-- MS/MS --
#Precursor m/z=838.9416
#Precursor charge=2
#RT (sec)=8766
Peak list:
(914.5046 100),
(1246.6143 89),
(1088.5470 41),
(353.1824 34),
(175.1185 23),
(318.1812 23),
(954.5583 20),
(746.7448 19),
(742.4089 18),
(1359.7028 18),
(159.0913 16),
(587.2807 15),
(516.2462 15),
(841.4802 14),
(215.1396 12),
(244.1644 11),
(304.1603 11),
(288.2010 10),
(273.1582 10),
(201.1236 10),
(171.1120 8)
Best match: LGFLGTC[Propionamide]PSNLGTGLR
Conf.: toss-up
Also possible: none in contention
Measured neutral mass: 1675.869 Da
Fragment matches: 914.5046 = y9; 1246.6143 = y12; 1088.5470 = y10; 175.1185 = y1; 318.1812 = b3; 1359.7028 = y13; 288.2010 = y2; 171.1120 = b2

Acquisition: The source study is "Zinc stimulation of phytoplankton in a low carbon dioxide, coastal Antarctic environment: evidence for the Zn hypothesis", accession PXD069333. Proteins were subjected to digestion with trypsin. Mass spectrometer: Orbitrap Fusion.